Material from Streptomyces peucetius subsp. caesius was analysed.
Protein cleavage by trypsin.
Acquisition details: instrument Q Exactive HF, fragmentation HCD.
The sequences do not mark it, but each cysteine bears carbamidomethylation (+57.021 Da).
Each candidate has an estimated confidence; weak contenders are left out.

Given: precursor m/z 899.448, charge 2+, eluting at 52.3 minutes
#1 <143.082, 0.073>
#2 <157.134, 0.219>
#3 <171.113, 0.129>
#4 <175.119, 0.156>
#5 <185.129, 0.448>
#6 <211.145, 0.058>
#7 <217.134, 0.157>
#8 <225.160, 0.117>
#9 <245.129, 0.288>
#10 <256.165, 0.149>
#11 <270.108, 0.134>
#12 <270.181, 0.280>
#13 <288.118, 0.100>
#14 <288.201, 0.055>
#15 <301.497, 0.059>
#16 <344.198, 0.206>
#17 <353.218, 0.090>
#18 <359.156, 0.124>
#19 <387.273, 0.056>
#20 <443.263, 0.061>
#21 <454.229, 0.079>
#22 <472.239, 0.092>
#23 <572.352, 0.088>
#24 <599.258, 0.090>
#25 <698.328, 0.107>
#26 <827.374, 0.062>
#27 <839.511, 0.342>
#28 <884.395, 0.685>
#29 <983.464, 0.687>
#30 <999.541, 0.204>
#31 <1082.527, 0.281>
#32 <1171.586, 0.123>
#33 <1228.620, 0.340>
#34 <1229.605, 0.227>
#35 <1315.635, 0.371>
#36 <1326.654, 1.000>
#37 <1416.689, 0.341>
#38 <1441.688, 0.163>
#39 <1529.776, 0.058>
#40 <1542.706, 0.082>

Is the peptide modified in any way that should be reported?
None.

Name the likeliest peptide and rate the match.
1) IAATDPFVVGEVCTYR [almost certain]

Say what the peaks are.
{"y1": 175.12, "y4": 599.26, "y5": 698.33, "y6": 827.37, "y7": 884.40, "y8": 983.46, "y9": 1082.53, "y10": 1229.61, "y11": 1326.65, "y12": 1441.69, "y13": 1542.71, "b2": 185.13, "b3": 256.17, "b5": 472.24, "b5-18": 454.23, "a2": 157.13, "internal AA": 143.08, "internal PF-28": 217.13, "internal PF": 245.13, "internal ATD-18": 270.11, "internal ATD": 288.12, "internal PFV": 344.20, "internal AATD": 359.16, "internal PFVV": 443.26}
Looks chimeric with: IGVLTSGGDCPGLNAVIR (2+), giving b2 171.11, b3 270.18, y2 288.20, y3 387.27, y5 572.35, y8 839.51, y9 999.54, y11 1171.59, y12 1228.62, y14 1416.69, y15 1529.78